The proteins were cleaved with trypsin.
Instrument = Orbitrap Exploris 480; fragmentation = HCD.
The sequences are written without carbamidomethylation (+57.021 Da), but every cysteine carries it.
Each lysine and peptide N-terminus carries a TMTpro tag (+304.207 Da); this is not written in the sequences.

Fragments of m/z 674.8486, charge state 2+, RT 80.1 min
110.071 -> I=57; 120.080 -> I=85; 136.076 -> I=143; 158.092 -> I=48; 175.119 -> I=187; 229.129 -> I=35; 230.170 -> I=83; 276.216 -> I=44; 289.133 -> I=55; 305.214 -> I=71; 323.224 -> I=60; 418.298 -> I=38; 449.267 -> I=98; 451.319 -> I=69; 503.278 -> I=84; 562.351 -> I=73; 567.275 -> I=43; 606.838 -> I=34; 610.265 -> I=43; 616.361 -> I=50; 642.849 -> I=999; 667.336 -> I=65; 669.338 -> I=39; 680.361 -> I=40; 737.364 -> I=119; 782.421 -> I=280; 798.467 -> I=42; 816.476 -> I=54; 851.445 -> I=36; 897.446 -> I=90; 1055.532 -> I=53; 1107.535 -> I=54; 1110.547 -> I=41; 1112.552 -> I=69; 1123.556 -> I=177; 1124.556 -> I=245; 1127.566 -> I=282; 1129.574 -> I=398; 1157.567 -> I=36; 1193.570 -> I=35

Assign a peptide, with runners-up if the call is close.
M[+15.9949]DILSYMR, 0.99

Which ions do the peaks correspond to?
* 136.076 = Imm-Y
* 158.092 = y1-NH3
* 175.119 = y1
* 289.133 = y2-NH3
* 305.214 = intact tag
* 503.278 = b2-CH4SO
* 567.275 = b2
* 616.361 = b3-CH4SO
* 642.849 = parent-CH4SO²⁺
* 669.338 = y5
* 680.361 = b3
* 782.421 = y6
* 816.476 = b5-CH4SO
* 897.446 = y7

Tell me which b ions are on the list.
b2 and b3.